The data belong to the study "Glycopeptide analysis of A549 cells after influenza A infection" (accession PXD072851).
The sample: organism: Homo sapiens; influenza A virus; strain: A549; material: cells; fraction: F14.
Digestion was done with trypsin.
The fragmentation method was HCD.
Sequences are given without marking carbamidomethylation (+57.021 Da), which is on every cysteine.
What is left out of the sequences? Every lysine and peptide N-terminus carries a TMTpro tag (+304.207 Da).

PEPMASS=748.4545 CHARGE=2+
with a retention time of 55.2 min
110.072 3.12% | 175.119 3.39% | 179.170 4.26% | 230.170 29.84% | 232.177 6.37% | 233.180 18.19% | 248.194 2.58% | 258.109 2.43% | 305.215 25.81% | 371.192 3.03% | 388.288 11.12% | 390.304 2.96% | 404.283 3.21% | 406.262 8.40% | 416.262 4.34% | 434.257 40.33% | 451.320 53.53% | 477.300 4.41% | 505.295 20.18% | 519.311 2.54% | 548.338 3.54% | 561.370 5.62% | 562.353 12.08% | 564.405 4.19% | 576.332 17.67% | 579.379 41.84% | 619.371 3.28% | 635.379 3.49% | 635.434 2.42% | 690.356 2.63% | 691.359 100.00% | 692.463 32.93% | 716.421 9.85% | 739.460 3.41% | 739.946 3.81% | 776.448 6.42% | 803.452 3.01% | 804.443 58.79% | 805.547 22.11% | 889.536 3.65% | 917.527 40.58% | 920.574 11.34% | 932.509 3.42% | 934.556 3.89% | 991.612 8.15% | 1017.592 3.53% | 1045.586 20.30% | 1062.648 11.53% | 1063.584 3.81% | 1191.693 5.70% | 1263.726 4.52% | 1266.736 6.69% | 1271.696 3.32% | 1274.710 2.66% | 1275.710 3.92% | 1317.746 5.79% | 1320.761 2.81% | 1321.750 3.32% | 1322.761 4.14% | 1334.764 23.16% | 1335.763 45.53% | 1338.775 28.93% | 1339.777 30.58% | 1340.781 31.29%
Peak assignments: 451.320 (y1) | 579.379 (y2) | 692.463 (y3) | 805.547 (y4) | 920.574 (y5) | 991.612 (y6) | 1062.648 (y7) | 434.257 (b1) | 505.295 (b2) | 576.332 (b3) | 691.359 (b4) | 804.443 (b5) | 917.527 (b6) | 1045.586 (b7) | 561.370 (y2-H2O) | 562.353 (y2-NH3) | 406.262 (a1) | 477.300 (a2) | 548.338 (a3) | 776.448 (a5) | 889.536 (a6) | 1017.592 (a7) | 739.946 (parent-NH3++) | 258.109 (internal AAD) | 371.192 (internal AADI) | 305.215 (whole tag)
ID: EAADIIQK (confidence 0.99)
Mods: only the fixed ones | Formula: C54[13C]14H116N12[15N]4O20 | Theoretical neutral mass: 1494.8903 Da | Explained intensity: 62% | Protein match: Exocyst complex component 5 (EXOC5, O00471) | Taxon: Homo sapiens | Order not fixed by the main ion series: none